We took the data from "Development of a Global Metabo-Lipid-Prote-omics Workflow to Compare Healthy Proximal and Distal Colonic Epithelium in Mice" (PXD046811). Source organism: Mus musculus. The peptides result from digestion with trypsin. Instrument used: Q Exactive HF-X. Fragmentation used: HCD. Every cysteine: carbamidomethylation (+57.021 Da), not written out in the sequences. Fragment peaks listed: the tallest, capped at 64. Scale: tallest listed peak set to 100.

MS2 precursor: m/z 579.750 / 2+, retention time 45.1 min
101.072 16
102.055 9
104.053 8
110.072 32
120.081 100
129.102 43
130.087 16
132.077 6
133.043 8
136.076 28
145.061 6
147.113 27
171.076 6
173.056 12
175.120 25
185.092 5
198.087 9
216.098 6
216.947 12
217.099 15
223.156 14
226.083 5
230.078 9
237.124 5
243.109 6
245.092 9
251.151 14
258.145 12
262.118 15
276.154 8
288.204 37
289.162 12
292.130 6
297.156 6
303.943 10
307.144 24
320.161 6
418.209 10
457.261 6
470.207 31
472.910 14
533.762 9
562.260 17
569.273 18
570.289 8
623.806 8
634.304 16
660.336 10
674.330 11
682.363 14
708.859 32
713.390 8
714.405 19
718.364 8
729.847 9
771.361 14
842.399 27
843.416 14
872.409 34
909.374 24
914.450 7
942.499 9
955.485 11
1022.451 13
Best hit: DGGSCLVYCK (99%)
Elemental formula: C47H75N13O17S2
Source protein: Dual specificity phosphatase 28 (Dusp28, Q8BTR5)
Residues: 87-96
Taxon: Mus musculus
Observed mass: 1157.485 Da
Stretches of unproven order: D1-G2
Fragment ions: 129.102: y1-H2O | 470.207: y3 | 136.076: immonium Y | 842.399: y6 | 147.113: y1 | 307.144: y2 | 569.273: y4 | 130.087: y1-NH3 | 682.363: y5 | 173.056: b2 | 230.078: b3 | 133.043: immonium C(cam) | 145.061: a2